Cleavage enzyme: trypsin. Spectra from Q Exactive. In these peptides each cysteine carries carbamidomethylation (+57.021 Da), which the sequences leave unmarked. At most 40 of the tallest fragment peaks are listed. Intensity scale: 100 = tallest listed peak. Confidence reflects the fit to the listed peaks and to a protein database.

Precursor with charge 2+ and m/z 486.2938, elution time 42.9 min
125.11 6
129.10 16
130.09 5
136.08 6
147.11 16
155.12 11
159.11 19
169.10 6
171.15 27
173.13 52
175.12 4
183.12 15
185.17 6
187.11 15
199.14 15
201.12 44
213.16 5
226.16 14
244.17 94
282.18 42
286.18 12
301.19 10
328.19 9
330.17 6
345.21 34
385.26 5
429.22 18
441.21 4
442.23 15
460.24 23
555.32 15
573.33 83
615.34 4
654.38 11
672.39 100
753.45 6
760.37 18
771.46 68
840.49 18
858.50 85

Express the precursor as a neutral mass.
Multiplying (m/z − 1.00728) by 2 gives a neutral mass of 970.573 Da.

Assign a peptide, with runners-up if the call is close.
LSVVLDTPK
Match probability: 0.99

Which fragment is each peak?
y6 672.39
y2 244.17
y8 858.50
y5 573.33
y7 771.46
a2 173.13
b2 201.12
b3-H2O 282.18
y3 345.21
internal-VV-CO 171.15
y4 460.24
internal-SV-CO 159.11
y8-H2O 840.49
y1 147.11
y1-H2O 129.10
y4-H2O 442.23
internal-VV 199.14
y5-H2O 555.32
internal-SV 187.11
y2-H2O 226.16
internal-SVV 286.18
y6-H2O 654.38
y3-NH3 328.19
internal-VL-CO 185.17
internal-SV-H2O 169.10
internal-LDT 330.17
y7-H2O 753.45
internal-VL 213.16
y1-NH3 130.09

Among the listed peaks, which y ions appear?
y1, y2, y3, y4, y5, y6, y7 and y8.

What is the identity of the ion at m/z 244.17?
It is y2 at m/z 244.17: the last 2 residues (PK), charge 1+.

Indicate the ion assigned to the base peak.
m/z 672.39 represents y6, namely the last 6 residues (VLDTPK), charge 1+.